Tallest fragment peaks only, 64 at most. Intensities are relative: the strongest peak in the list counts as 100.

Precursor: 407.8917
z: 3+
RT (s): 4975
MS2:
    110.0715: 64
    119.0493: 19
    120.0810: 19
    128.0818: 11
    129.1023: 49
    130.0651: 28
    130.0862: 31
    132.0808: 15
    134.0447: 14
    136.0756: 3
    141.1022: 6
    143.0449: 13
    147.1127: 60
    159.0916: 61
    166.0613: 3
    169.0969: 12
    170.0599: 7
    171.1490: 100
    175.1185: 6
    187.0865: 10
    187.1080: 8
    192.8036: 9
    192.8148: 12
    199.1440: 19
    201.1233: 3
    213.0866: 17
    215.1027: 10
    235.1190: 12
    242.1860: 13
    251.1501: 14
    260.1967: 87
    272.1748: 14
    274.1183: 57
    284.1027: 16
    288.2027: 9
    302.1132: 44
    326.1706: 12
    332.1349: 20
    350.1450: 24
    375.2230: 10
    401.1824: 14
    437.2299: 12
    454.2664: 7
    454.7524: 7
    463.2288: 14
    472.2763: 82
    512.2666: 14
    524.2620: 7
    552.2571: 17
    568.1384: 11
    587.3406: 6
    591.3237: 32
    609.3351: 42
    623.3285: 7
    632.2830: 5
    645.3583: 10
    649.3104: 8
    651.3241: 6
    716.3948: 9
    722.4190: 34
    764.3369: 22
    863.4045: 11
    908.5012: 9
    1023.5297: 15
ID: VVDWIHPDLK
Confidence: near certain, 99%
Mods: none; Molecular formula: C58H88N14O15; Calculated monoisotopic mass: 1220.6554 Da; Precursor mass error: -1.7 ppm; Explained intensity: 74%; Protein match: Complement factor I (CFI, P05156); Taxon: Homo sapiens; Order not fixed by the main ion series: none
Peak identities: 171.1490 is a(2), 260.1967 is y(2), 472.2763 is y(4), 110.0715 is H immonium, 159.0916 is W immonium, 147.1127 is y(1), 274.1183 is int(DW-28), 129.1023 is y(1)-18, 302.1132 is int(DW), 609.3351 is y(5), 722.4190 is y(6), 591.3237 is y(5)-18, 130.0862 is y(1)-17, 350.1450 is int(HPD), 199.1440 is b(2), 552.2571 is int(DWIH), 213.0866 is int(PD), 1023.5297 is y(8), 463.2288 is int(IHPD), 251.1501 is int(IH), 401.1824 is int(VDW), 512.2666 is y(8)^2, 242.1860 is y(2)-18, 437.2299 is int(WIH), 235.1190 is int(HP), 326.1706 is int(PDL), 375.2230 is y(3), 215.1027 is int(VD), 908.5012 is y(7), 187.1080 is int(VD-28), 454.2664 is y(4)-18, 454.7524 is y(7)^2

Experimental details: The specimen is from Homo sapiens. Conditions of this sample: extract: depleted plasma, basic reversed-phase peptide fraction; fraction: 3. Frag. method: HCD.